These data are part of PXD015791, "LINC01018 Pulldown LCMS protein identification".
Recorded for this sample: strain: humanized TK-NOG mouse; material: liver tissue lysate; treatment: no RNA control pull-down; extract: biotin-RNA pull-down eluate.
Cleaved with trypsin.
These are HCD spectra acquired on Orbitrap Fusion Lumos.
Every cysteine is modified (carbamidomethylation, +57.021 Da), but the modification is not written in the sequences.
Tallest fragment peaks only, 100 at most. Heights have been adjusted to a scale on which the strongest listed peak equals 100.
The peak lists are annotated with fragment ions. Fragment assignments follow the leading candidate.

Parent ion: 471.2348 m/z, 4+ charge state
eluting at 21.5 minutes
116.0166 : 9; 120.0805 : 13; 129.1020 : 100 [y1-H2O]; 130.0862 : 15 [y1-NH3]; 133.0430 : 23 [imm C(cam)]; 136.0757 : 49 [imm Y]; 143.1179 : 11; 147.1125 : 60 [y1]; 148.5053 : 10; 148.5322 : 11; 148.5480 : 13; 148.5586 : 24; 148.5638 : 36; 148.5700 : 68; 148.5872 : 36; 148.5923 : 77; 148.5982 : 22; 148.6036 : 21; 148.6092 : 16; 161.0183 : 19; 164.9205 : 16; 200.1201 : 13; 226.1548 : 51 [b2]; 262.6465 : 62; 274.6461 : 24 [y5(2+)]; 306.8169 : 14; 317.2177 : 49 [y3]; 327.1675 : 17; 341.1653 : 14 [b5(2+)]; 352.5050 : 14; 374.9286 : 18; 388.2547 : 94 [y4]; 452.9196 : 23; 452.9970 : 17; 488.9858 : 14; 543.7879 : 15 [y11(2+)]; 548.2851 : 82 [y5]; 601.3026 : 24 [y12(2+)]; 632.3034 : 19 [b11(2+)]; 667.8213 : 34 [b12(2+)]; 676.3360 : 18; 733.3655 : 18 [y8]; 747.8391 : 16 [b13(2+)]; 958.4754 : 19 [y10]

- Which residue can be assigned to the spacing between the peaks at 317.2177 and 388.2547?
  Taking the difference yields 71.0370, in agreement with alanine (A), residue mass 71.0371.

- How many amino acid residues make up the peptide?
  Residue count: 17.

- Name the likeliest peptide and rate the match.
  PKYYEDKPQGGACAGLK
Assignment confidence: confident
Alternative assignments: none found

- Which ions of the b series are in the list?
  b2, b5, b11, b12 and b13.

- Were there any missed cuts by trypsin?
  1 in total, after K2.

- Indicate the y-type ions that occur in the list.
  y1, y3, y4, y5, y8, y10, y11 and y12.